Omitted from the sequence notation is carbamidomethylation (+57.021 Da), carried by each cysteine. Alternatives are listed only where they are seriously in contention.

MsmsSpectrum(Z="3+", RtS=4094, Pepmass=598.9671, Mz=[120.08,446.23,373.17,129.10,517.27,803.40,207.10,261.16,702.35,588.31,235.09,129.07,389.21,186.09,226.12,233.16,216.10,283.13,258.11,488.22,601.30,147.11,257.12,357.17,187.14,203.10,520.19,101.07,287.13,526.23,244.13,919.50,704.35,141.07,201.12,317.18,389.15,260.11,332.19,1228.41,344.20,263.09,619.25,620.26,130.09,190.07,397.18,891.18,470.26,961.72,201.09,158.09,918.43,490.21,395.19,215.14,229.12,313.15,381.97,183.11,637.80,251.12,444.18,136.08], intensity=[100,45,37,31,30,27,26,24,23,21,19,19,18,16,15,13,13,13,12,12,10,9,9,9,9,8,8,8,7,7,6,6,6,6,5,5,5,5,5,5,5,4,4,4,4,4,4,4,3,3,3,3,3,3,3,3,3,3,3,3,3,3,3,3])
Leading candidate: MMGAEVLFLTNAAGGANK
Certainty: confident
Competing matches: none close
Chemical formula: C77H127N21O24S2
Calculated monoisotopic mass: 1793.8804 Da
Explained intensity: 69%
Bonds covered: 12 of 17
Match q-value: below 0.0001
Protein match: Purine nucleoside phosphorylase (HMPREF9195_00409, A0AA87TFM3)
Position in protein: 102-119
Residues the ladder does not order: G3-E5, L7-L9
Explained peaks:
m/z 101.07: int. GA-CO
m/z 120.08: imm F
m/z 129.07: int. GA
m/z 129.10: y1-H2O
m/z 130.09: y1-NH3
m/z 147.11: y1
m/z 158.09: int. NA-CO
m/z 186.09: int. NA
m/z 187.14: int. LT-CO
m/z 201.09: int. AE
m/z 201.12: int. EV-CO
m/z 215.14: int. LT
m/z 216.10: int. TN
m/z 229.12: int. EV
m/z 235.09: a2
m/z 244.13: y2-NH3
m/z 257.12: int. NAA
m/z 258.11: int. GAE
m/z 260.11: int. MGA
m/z 261.16: y2
m/z 263.09: b2
m/z 287.13: int. TNA
m/z 332.19: y3
m/z 357.17: int. GAEV
m/z 389.15: int. MGAE
m/z 389.21: y4
m/z 446.23: y5
m/z 517.27: y6
m/z 520.19: b5
m/z 588.31: y7
m/z 619.25: b6
m/z 702.35: y8
m/z 803.40: y9

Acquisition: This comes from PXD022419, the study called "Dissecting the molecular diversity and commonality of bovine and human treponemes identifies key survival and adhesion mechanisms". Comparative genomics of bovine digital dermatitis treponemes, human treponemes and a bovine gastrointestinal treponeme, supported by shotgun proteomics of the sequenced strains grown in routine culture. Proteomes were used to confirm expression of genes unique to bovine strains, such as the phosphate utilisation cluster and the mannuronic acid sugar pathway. Conditions of this sample: material: cell pellet. Protease: trypsin. Tandem mass spectra were obtained on Q Exactive.